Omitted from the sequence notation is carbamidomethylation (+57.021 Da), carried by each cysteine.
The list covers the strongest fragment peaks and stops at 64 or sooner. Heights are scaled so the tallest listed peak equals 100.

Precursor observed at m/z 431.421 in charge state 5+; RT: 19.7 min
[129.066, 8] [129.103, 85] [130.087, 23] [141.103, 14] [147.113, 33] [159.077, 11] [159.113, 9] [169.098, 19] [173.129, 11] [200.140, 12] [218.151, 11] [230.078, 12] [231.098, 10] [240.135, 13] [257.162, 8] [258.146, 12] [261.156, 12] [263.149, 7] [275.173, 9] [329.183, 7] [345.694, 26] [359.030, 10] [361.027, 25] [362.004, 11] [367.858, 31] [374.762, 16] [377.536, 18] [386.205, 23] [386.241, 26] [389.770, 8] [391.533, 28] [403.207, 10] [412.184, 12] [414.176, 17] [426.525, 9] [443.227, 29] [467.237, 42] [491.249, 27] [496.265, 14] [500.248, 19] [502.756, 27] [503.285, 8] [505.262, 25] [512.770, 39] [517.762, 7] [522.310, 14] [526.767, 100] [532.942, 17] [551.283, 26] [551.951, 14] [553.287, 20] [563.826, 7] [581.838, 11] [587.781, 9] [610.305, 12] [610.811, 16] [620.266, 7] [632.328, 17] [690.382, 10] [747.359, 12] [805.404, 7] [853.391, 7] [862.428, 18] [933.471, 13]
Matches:
  KAEGGGGGGRPGAPAAGDGKTEQK, probability 0.99
Elemental formula: C87H145N31O33 | Calculated mass: 2152.0621 Da | Explained intensity: 68% | Backbone bonds with an ion: 16 of 23 | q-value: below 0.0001 | Taxon: Homo sapiens
Peak identities: y1 = 147.113; y2 = 275.173; y4 = 505.262; y6 = 690.382; y6^2 = 345.694; y7 = 805.404; y7^2 = 403.207; y8 = 862.428; y9 = 933.471; y9^2 = 467.237; y10^2 = 502.756; y11^2 = 551.283; y11^3 = 367.858; y12^3 = 391.533; y17^3 = 532.942; y18^3 = 551.951; b2 = 200.140; b3 = 329.183; b4 = 386.205; b5 = 443.227; b6 = 500.248; b12^2 = 491.249; b13^2 = 526.767; b15^2 = 610.811; y1-H2O = 129.103; y1-NH3 = 130.087; y2-H2O = 257.162; y2-NH3 = 258.146; b13-H2O^2 = 517.762; int GA = 129.066; int AP-CO = 141.103; int AP = 169.098; int GDG = 230.078; int TE = 231.098; int APA = 240.135; int PAAGD = 412.184

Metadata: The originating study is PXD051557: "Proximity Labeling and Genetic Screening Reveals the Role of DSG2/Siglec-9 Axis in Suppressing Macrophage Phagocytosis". The analysed material came from Homo sapiens. Recorded for this sample: strain: A375 melanoma cell line; material: cells; extract: streptavidin enrichment of biotinylated proteins. Digestion enzyme: trypsin. Instrument = Q Exactive; fragmentation = HCD.